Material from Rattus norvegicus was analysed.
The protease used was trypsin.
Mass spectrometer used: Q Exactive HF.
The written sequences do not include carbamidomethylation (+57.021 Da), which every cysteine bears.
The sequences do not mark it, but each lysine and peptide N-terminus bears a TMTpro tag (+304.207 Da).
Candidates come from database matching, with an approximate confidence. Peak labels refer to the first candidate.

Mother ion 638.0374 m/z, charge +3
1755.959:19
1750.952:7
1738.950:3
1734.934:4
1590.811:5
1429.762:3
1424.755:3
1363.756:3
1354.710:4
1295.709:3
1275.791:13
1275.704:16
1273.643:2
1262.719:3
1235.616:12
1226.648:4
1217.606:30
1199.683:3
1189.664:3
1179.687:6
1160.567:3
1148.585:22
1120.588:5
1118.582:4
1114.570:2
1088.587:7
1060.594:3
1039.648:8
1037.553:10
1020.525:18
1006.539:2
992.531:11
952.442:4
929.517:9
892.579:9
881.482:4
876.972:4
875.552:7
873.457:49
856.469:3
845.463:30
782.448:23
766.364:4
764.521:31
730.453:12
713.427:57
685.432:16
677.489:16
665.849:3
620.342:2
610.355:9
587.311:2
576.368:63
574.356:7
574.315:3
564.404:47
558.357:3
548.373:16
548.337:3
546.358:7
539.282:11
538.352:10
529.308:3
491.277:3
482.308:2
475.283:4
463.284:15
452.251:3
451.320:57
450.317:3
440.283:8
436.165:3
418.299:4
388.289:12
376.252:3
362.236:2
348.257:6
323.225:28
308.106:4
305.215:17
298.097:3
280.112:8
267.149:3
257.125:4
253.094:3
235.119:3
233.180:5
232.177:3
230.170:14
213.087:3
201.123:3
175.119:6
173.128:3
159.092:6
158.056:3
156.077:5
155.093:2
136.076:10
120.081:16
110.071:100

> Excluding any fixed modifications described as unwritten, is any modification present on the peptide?
None.

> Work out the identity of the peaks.
451.320,y1
564.404,y2
677.489,y3
764.521,y4
892.579,y5
1039.648,y6
1199.683,y7
362.236,b1
463.284,b2
576.368,b3
713.427,b4
873.457,b5
1020.525,b6
1148.585,b7
1235.616,b8
875.552,y5-NH3
558.357,b3-H2O
1217.606,b8-H2O
665.849,b9-H2O^2
548.373,a3
685.432,a4
845.463,a5
992.531,a6
1120.588,a7
173.128,internal SI-CO
201.123,internal SI
280.112,internal CF-CO
298.097,internal HC
308.106,internal CF
436.165,internal CFQ
110.071,imm. H
120.081,imm. F
305.215,intact tag

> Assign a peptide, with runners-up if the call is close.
{"GTLHCFQSIIK": "99%"}